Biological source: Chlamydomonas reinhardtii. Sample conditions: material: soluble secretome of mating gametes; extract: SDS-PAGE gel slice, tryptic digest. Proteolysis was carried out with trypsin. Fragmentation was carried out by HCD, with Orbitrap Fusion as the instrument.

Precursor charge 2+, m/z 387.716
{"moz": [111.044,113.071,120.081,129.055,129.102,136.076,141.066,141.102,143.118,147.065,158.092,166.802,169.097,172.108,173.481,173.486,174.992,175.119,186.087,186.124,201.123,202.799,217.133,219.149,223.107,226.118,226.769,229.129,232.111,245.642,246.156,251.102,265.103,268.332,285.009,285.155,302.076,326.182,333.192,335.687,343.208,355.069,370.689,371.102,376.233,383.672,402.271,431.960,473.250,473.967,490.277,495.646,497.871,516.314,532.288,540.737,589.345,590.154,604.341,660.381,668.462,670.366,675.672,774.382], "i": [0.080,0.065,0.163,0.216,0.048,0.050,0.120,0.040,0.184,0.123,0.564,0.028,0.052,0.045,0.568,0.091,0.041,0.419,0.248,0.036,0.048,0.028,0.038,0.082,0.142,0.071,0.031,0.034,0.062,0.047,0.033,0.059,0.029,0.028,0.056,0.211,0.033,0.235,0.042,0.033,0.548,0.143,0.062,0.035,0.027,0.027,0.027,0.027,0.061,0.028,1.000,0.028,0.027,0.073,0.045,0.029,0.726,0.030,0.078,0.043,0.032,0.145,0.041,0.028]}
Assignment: NAVFPAR
Match confidence: 99%
Close rivals: none close
Modifications: none
Formula: C35H55N11O9
Cleavages seen: 6 of 6
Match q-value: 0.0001
Measured neutral mass: 773.417 Da
Assignments:
120.081: imm F
141.102: int(PA-CO)
158.092: a2+
169.097: int(PA)
175.119: y1+
186.087: b2+
229.129: y2-NH3+
245.642: y4++
246.156: y2+
285.155: b3+
326.182: y3-NH3+
343.208: y3+
473.250: y4-NH3+
490.277: y4+
589.345: y5+
660.381: y6+